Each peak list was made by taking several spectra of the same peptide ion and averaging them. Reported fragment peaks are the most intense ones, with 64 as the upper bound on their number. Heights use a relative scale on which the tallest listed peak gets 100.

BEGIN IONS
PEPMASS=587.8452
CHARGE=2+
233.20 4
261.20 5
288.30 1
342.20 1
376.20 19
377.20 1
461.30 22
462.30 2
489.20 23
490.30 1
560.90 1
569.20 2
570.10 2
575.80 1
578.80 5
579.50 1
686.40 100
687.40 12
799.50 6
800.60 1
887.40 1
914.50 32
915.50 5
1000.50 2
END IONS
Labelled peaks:
686.40 y6
799.50 y7
914.50 y8
261.20 b2
376.20 b3
489.20 b4
687.40 b6
233.20 a2
461.30 a4
578.80 parent-H2O++
377.20 b3 13C
490.30 b4 13C
800.60 y7 13C
915.50 y8 13C
Interpretation: LFDIPTSLLR
Estimated confidence: confident
Modified residues: none; Theoretical neutral mass: 1173.6758 Da; Share of listed intensity explained: 95%; Bond coverage: 4 of 9; Organism: Schizosaccharomyces pombe; Order not shown by the fragments: L1-F2, P5-T6, S7-R10

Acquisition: Organism(s): Schizosaccharomyces pombe. The experiment used CID for fragmentation. Fragment tolerance: 0.5 m/z.